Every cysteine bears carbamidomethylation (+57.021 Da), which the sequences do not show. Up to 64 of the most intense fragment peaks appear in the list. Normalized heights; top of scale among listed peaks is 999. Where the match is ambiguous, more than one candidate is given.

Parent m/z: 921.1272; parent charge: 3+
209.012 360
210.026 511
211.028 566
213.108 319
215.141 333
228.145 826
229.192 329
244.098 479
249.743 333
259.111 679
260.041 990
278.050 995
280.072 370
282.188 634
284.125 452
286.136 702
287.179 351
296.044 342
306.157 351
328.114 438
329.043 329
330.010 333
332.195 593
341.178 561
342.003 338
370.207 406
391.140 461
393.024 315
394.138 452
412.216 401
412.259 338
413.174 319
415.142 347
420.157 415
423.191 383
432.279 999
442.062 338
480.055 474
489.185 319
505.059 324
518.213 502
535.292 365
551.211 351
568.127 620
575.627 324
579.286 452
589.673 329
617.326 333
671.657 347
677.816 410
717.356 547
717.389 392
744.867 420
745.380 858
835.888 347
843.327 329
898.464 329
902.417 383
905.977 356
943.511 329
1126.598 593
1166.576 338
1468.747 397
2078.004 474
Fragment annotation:
| m/z | ion |
|---|---|
| 332.195 | y3 |
| 943.511 | y9 |
| 518.213 | b5 |
| 1166.576 | b11 |
| 284.125 | b3-H2O |
| 413.174 | b4-H2O |
Interpretation: (ac)-SATESSSIFTLSHNSNLQDILAANAK
Reliability: 0.60
Runners-up: n/a

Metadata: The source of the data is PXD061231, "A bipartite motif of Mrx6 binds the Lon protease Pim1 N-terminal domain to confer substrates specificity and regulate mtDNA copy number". The sample comes from Saccharomyces cerevisiae. Conditions of this sample: material: mitochondria. Proteins were cut into peptides with trypsin. The measurements were made on impact II. Note that fragments of known charge are reported as if singly charged.